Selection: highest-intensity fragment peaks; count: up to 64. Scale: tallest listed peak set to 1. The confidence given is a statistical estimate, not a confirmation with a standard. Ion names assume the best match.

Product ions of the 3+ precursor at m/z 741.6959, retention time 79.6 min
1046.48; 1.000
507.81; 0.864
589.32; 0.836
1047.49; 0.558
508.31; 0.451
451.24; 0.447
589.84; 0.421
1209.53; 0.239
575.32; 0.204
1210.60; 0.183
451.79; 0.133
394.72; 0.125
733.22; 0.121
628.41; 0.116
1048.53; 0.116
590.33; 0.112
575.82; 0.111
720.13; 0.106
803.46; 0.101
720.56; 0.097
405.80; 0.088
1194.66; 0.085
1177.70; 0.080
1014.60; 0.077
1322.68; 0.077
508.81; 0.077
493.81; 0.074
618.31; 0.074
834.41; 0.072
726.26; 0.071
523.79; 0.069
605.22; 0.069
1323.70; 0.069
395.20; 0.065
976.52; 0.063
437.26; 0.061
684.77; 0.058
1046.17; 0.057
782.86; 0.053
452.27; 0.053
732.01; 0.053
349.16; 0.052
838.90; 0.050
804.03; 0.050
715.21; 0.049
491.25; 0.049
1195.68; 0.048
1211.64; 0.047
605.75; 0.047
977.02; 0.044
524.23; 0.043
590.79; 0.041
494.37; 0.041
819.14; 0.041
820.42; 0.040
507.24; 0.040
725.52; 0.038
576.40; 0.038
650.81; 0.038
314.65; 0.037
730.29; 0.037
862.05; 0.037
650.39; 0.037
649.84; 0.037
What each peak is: 1046.48 -> y8; 507.81 -> b6^2; 589.32 -> b7^2; 1047.49 -> y8 isotope; 451.24 -> b5^2; 1209.53 -> y9; 1210.60 -> y9 isotope; 394.72 -> b4^2; 733.22 -> y5; 628.41 -> b3; 803.46 -> b11^2; 1177.70 -> b7; 1014.60 -> b6; 1322.68 -> y10; 618.31 -> y4; 834.41 -> y6; 523.79 -> y8^2; 1323.70 -> y10 isotope; 976.52 -> b13^2; 491.25 -> b2
Best match: [TMTpro]-SVHC[Carbamidomethyl]LLYPDTDWC[Carbamidomethyl]PR - 0.99
Mass error: +3.8 ppm
Matched intensity: 60%
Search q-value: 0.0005
Observed mass: 2222.066 Da
Residues the ladder does not order: S1-V2, P8-D9, W12-C13, P14-R15

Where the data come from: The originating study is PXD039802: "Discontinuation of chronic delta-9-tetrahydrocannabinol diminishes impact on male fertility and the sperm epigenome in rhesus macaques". The sample is from Macaca mulatta. Experimental condition: run type: fraction series; material: seminal fluid; mixed conditions: pre-THC, moderate THC, heavy THC and post-discontinuation samples plus pooled reference. Digestion: trypsin. Which instrument? Orbitrap Fusion. MS2 resolution: low (0.5 m/z tolerance).